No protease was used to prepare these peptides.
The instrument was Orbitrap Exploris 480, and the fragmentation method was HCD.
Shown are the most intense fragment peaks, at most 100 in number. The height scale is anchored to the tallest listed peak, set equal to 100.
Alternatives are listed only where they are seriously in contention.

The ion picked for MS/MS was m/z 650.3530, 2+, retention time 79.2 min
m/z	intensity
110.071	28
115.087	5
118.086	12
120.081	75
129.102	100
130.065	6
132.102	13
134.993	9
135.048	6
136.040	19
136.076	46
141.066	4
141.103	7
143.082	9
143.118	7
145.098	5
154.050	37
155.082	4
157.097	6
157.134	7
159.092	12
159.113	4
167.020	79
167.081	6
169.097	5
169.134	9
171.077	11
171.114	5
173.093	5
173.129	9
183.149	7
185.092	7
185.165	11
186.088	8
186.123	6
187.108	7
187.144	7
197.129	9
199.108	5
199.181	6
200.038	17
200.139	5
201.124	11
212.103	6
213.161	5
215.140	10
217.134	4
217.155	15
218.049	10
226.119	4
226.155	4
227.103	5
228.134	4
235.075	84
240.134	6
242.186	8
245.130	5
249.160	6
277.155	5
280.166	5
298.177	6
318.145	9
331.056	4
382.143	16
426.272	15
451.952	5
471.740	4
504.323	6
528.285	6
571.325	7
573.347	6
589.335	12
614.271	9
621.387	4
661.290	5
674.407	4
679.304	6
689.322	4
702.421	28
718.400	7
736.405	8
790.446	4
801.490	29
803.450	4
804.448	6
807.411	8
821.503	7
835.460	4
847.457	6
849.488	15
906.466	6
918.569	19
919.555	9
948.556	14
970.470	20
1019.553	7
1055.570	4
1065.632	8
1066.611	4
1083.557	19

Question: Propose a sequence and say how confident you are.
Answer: SM[Oxidation]FPSLKYLVV, probability 0.99

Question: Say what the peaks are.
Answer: 118.086 = y1+ | 120.081 = immonium F | 136.076 = immonium Y | 171.077 = b2-CH4SO+ | 217.155 = y2+ | 235.075 = b2+ | 280.166 = internal PSL-H2O | 298.177 = internal PSL | 318.145 = b3-CH4SO+ | 382.143 = b3+ | 426.272 = internal PSLK | 589.335 = internal PSLKY | 679.304 = b6+ | 702.421 = internal PSLKYL | 807.411 = b7+ | 821.503 = y7+ | 906.466 = b8-CH4SO+ | 918.569 = y8+ | 970.470 = b8+ | 1019.553 = b9-CH4SO+ | 1065.632 = y9+ | 1083.557 = b9+